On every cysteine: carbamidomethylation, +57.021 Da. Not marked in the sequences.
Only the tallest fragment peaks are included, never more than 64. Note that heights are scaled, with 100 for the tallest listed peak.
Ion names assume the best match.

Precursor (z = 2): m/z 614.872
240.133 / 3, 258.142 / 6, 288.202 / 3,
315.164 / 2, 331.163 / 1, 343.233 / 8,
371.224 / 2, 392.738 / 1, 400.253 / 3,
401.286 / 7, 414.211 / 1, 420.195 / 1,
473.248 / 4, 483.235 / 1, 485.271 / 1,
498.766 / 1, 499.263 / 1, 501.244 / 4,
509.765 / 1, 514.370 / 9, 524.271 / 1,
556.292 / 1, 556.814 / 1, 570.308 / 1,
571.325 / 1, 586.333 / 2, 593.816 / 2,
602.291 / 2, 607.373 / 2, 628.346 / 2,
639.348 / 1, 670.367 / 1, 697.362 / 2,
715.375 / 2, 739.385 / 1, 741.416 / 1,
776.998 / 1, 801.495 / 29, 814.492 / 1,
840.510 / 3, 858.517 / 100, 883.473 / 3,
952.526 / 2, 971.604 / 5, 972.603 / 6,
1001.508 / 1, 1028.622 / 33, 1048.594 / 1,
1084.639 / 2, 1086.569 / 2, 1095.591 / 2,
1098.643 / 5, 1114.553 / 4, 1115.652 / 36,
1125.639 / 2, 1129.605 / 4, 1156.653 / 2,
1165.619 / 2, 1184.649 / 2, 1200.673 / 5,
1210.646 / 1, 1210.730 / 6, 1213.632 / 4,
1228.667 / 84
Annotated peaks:
mz,ion
240.13,b3-H2O
258.14,b3
288.20,y2
315.16,int. SGLG
343.23,a4
371.22,b4
392.74,y6-NH3++
401.29,y3
414.21,int. GLGW
514.37,y4
697.36,b7-H2O
715.38,b7
801.50,y6
840.51,y7-H2O
858.52,y7
971.60,y8
972.60,y8 M+1
1028.62,y9
1115.65,y10
Best candidate: ISGLGWTIILR (99%)
PTMs: none | Molecular formula: C58H97N15O14 | Theoretical neutral mass: 1227.7339 Da | Bond coverage: 8 of 10 | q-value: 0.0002 | Protein: F-box only protein 15 (Fbxo15, Q9QZN0) | Residues: 117-127 | Precursor neutral mass: 1227.729 Da

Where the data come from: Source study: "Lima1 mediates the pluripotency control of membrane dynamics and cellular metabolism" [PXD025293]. The biological material was derived from Mus musculus. Experimental condition: treatment: proximity-dependent biotinylation of Lima1 interactors; extract: anti-biotin antibody enrichment of biotinylated peptides. Proteolysis was carried out with trypsin. Note that the instrument was timsTOF Pro. Fragment m/z values are singly charged equivalents where a charge could be assigned, and as recorded otherwise.